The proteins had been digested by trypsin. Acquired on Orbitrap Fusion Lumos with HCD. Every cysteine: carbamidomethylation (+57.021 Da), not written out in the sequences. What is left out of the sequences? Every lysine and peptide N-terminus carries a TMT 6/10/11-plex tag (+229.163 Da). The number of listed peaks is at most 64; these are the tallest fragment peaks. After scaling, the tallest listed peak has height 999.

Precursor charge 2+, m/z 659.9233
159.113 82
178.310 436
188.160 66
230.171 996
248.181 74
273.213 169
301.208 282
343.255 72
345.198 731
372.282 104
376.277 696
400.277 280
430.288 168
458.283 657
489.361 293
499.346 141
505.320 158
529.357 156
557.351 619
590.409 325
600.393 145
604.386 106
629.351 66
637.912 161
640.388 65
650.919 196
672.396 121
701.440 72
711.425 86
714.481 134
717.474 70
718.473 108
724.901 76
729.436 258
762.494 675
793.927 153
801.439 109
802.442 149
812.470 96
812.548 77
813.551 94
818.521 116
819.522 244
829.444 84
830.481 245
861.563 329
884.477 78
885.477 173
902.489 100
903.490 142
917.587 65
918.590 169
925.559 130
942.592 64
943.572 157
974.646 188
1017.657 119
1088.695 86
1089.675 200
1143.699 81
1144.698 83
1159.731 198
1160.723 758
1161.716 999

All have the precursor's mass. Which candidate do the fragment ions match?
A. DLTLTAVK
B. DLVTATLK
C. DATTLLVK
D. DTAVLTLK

The answer is B, DLVTATLK.

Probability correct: 99%
Annotation: 376.277 y1 | 489.361 y2 | 590.409 y3 | 762.494 y5 | 861.563 y6 | 974.646 y7 | 345.198 b1 | 458.283 b2 | 557.351 b3 | 729.436 b5 | 830.481 b6 | 943.572 b7 | 640.388 b4-H2O | 711.425 b5-H2O | 812.470 b6-H2O | 925.559 b7-H2O | 430.288 a2 | 529.357 a3 | 701.440 a5 | 650.919 prec-H2O 2+ | 230.171 tag ion
Likely co-fragmented peptide: AVVTLVEK [z=2] - 400.277 b2 | 499.346 b3 | 505.320 y2 | 600.393 b4 | 604.386 y3 | 717.474 y4 | 812.548 b6 | 818.521 y5 | 917.587 y6